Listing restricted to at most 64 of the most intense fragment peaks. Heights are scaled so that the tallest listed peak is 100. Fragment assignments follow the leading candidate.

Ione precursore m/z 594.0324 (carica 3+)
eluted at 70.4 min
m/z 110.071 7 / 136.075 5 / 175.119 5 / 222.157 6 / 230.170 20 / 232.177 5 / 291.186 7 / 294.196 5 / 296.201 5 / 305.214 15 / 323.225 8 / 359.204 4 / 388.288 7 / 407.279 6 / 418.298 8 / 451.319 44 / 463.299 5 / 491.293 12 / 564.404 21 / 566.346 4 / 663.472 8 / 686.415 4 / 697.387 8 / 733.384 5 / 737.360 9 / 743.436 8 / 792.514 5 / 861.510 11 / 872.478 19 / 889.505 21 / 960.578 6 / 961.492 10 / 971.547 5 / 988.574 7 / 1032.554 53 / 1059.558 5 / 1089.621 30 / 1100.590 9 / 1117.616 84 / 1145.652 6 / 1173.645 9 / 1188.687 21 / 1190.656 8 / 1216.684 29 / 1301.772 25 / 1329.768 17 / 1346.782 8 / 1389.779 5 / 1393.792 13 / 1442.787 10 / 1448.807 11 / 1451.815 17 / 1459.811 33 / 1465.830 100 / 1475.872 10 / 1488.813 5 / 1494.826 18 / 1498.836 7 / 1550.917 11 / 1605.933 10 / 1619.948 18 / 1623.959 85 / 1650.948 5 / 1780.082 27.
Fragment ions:
451.319  y1 +K(+304.21)
564.404  y2 +L
663.472  y3 +V
792.514  y4 +E
418.298  b1 +(+304.21)-I
889.505  b5
988.574  b6 +V
1117.616  b7 +E
1216.684  b8 +V
1329.768  b9 +L
1188.687  y8-H2O
686.415  b3-NH3
743.436  b4-NH3
872.478  b5-NH3
971.547  b6-NH3
1100.590  b7-NH3
861.510  a5
960.578  a6
1089.621  a7
1301.772  a9
1780.082  parent
305.214  tag ion
Best match: (+304.21)-IREGEVEVLK(+304.21)
Conf.: very strong, 99%
Modified residues: a TMTpro tag on the N-terminus and a TMTpro tag on K10
Precursor error: +0.1 ppm
Explained intensity: 42%
Backbone bonds with an ion: 6 of 9
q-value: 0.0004
Measured neutral mass: 1779.075 Da
Order taken from the database: R2-E5

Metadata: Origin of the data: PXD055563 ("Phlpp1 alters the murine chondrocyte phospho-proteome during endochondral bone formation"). The sample under study is from Mus musculus. Conditions of this sample: material: chondrocytes; extract: total protein (unenriched); fraction: 01. Proteolytic enzyme: trypsin. The instrument in this experiment was Orbitrap Fusion Lumos.